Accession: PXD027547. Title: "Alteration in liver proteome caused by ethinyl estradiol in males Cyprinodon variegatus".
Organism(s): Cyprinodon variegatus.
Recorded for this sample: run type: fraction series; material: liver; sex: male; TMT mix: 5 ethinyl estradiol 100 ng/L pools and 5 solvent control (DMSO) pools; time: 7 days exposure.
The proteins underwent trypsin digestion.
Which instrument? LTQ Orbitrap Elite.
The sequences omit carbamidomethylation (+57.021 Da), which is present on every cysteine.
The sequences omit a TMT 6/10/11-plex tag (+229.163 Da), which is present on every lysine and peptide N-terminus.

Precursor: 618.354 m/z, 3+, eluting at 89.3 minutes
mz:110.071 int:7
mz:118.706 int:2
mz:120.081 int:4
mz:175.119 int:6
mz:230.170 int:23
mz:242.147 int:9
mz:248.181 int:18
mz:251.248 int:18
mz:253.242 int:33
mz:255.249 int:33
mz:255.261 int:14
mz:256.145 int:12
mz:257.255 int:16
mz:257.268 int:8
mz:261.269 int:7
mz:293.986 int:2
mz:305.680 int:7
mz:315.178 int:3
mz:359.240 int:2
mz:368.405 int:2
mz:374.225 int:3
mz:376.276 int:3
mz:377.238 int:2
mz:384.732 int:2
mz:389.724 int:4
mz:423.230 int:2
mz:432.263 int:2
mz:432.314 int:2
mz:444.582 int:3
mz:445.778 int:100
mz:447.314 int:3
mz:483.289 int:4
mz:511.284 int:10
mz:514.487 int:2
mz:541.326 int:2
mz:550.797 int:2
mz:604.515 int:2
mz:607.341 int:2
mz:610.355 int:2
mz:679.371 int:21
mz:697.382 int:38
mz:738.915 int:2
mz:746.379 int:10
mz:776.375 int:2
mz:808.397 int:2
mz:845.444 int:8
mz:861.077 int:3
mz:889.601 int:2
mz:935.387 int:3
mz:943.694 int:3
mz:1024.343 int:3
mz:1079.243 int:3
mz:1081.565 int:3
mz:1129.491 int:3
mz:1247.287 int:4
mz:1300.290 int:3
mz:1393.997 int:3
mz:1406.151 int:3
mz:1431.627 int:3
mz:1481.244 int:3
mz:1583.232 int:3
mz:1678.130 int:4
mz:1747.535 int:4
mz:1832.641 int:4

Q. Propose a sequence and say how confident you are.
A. SGHVSVVIVGGTGDLAR (99%)

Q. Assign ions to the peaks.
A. 110.071 [immonium H] | 175.119 [y1] | 230.170 [cleaved tag] | 256.145 [b3 2+] | 305.680 [b4 2+] | 359.240 [y3] | 374.225 [b2] | 389.724 [b6-H2O 2+] | 423.230 [y9 2+] | 483.289 [a3] | 511.284 [b3] | 610.355 [b4] | 679.371 [b5-H2O] | 697.382 [b5] | 746.379 [y8] | 845.444 [y9]